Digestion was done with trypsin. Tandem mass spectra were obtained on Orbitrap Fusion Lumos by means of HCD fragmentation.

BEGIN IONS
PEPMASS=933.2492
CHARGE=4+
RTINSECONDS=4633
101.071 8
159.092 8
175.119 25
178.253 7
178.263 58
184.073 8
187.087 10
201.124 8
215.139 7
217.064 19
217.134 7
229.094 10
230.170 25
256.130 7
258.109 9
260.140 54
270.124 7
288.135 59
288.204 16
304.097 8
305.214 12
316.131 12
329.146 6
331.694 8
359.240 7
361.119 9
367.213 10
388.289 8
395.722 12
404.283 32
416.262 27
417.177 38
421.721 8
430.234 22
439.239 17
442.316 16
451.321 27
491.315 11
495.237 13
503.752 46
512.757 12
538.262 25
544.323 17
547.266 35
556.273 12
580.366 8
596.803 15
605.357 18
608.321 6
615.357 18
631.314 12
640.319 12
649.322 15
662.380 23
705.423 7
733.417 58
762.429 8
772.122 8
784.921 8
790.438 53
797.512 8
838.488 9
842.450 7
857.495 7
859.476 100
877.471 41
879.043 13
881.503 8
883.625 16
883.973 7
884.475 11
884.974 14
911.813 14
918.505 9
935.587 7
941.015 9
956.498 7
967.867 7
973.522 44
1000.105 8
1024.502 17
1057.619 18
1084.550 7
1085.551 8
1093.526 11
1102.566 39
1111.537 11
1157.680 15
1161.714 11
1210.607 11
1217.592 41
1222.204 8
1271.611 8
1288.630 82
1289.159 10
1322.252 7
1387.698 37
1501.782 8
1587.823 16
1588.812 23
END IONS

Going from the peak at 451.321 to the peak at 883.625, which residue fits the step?
It works out to 432.304, which fits lysine (K) with a TMTpro tag (residue mass 432.302).

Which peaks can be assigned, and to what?
immonium Q 101.071, immonium W 159.092, a2 260.140, b2-H2O 270.124, b2 288.135, intact tag 305.214, b3 417.177, y2^2 442.316, y1 451.321, y3-NH3^2 491.315, y9^3 705.423, y11^3 772.122, y5^2 797.512, y13^3 838.488, y6^2 879.043, y14^3 881.503, y2 883.625, y7^2 935.587, y16^3 967.867, y8^2 1000.105, y9^2 1057.619, y11^2 1157.680, y4 1161.714

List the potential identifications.
TWELANNMQEAQSIDEIYK(tmtpro)YDK(tmtpro)K(tmtpro)
Confidence: 99%

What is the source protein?
COP9 signalosome complex subunit 5 (Cops5, O35864), residues 12 to 34.

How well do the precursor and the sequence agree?
The calculated value is m/z 933.2458, and the resulting error is +3.6 ppm.

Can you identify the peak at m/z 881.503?
The peak at m/z 881.503 is assigned to y14^3, which represents the last 14 residues (EAQSIDEIYKYDKK), charge 3+.

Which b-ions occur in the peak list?
b2 and b3.